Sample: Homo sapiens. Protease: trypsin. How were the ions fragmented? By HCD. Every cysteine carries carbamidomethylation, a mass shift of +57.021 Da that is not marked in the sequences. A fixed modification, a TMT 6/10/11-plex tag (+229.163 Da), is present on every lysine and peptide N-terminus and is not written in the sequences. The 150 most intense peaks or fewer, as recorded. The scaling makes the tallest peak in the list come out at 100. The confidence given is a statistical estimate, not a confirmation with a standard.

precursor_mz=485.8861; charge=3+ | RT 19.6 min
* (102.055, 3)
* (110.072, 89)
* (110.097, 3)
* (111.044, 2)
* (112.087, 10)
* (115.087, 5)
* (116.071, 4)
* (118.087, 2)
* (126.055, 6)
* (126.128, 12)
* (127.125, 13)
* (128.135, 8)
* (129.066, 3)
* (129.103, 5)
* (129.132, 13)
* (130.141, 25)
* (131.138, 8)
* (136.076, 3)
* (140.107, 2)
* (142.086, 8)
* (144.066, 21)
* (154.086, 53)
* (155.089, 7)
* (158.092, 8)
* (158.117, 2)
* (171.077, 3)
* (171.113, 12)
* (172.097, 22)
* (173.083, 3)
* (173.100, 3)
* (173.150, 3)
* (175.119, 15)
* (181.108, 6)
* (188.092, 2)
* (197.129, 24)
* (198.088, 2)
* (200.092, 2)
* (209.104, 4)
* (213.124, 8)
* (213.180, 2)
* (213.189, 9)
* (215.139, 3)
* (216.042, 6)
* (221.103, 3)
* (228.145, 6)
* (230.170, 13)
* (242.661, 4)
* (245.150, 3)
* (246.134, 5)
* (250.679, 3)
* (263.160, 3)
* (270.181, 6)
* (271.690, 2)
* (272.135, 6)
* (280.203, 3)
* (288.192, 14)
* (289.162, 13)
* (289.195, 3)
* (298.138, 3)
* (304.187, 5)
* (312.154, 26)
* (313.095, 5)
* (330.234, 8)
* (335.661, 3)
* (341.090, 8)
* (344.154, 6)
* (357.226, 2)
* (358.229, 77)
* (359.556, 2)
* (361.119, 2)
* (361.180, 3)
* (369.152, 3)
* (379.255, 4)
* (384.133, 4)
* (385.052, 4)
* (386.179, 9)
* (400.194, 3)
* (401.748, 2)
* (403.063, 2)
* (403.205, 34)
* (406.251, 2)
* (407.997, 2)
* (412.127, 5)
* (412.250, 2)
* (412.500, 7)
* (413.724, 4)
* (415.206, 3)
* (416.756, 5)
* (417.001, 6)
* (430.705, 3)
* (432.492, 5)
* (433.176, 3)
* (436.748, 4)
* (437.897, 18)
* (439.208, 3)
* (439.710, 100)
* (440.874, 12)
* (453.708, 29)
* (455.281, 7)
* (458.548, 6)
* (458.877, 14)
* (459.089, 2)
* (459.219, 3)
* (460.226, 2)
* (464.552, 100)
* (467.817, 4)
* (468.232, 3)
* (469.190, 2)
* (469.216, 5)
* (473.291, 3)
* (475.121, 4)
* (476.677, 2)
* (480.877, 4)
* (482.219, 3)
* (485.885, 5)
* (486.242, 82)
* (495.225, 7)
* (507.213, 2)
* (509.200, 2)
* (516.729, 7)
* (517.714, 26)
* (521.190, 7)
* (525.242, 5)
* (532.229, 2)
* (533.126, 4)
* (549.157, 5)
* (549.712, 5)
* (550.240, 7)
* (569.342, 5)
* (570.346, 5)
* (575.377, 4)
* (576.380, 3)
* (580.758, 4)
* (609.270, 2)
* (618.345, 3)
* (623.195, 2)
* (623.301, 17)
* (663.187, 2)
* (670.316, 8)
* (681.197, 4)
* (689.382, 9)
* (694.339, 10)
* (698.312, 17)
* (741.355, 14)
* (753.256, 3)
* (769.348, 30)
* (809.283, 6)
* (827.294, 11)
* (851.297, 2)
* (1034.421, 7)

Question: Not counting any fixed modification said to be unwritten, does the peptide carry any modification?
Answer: Yes, specifically phosphorylation on Y3 and oxidation on M6.

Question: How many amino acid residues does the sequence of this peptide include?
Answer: 10 residues.

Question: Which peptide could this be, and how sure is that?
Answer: QPY[Phospho]AHM[Oxidation]NGGR [0.99]

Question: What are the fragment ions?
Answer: {"110.07": "immonium H", "112.09": "immonium R-NH3", "126.13": "tag reporter", "127.13": "tag reporter", "128.14": "tag reporter", "129.13": "tag reporter", "130.14": "tag reporter", "131.14": "tag reporter", "136.08": "immonium Y", "158.09": "y1-NH3", "175.12": "y1", "216.04": "immonium Y(ph)", "230.17": "cleaved tag", "272.14": "y3-NH3", "289.16": "y3", "312.15": "y6-CH4SO(2+)", "330.23": "a1", "344.15": "y6(2+)", "358.23": "b1", "386.18": "y4-NH3", "403.21": "y4", "412.13": "int(PY[Phospho]A)", "453.71": "b5(2+)", "455.28": "b2", "464.55": "p-CH4SO(3+)", "485.89": "p(3+)", "486.24": "y5-CH4SO", "517.71": "y9-CH4SO(2+)", "549.71": "y9(2+)", "550.24": "y5", "623.30": "y6-CH4SO", "670.32": "a3", "694.34": "y7-CH4SO", "698.31": "b3", "741.36": "a4", "769.35": "b4", "1034.42": "y9-CH4SO"}

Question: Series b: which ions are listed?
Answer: b1, b2, b3, b4 and b5.